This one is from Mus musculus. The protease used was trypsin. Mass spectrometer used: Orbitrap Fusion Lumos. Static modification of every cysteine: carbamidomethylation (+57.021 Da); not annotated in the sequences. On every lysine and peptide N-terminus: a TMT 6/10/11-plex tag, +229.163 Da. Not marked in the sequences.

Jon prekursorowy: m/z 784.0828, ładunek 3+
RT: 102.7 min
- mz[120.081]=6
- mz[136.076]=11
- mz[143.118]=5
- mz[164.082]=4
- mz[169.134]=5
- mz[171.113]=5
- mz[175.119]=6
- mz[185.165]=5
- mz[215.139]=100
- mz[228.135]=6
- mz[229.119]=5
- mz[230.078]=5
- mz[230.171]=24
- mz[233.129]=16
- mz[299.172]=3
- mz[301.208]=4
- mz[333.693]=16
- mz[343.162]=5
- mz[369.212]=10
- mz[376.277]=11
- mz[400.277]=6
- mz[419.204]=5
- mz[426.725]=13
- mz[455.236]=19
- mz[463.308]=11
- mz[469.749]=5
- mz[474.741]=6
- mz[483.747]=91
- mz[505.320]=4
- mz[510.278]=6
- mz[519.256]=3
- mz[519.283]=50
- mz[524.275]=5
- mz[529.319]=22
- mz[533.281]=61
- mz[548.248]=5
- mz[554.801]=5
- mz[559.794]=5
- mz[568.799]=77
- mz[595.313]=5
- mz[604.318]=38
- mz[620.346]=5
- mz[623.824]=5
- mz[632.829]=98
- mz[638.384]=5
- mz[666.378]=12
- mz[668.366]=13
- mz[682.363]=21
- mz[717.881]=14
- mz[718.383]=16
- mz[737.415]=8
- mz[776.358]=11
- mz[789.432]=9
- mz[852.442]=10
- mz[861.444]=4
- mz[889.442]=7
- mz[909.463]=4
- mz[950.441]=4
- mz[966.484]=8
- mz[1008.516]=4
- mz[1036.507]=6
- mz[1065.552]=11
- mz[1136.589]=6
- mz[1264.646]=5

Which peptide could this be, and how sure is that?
{"AVEHADGGVAAGVAVLDNPYPV": "99%"}

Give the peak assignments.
[(136.076, "imm. Y"), (143.118, "internal-VA-28"), (171.113, "internal-VA"), (215.139, "y(2)"), (228.135, "internal-GVA"), (229.119, "internal-VE"), (230.078, "internal-DN"), (230.171, "whole tag"), (299.172, "internal-GVAA"), (301.208, "b(1)"), (333.693, "b(4)^2"), (343.162, "internal-LDN"), (369.212, "b(5)^2"), (400.277, "b(2)"), (426.725, "b(6)^2"), (455.236, "b(7)^2"), (474.741, "b(8)-18^2"), (483.747, "b(8)^2"), (524.275, "b(9)-18^2"), (529.319, "b(3)"), (533.281, "b(9)^2"), (559.794, "b(10)-18^2"), (568.799, "b(10)^2"), (595.313, "b(11)-18^2"), (604.318, "b(11)^2"), (623.824, "b(12)-18^2"), (632.829, "b(12)^2"), (638.384, "a(4)"), (666.378, "b(4)"), (682.363, "b(13)^2"), (717.881, "b(14)^2"), (718.383, "b(14)^2 M+1"), (737.415, "b(5)"), (852.442, "b(6)"), (909.463, "b(7)"), (966.484, "b(8)"), (1065.552, "b(9)"), (1136.589, "b(10)"), (1264.646, "b(12)")]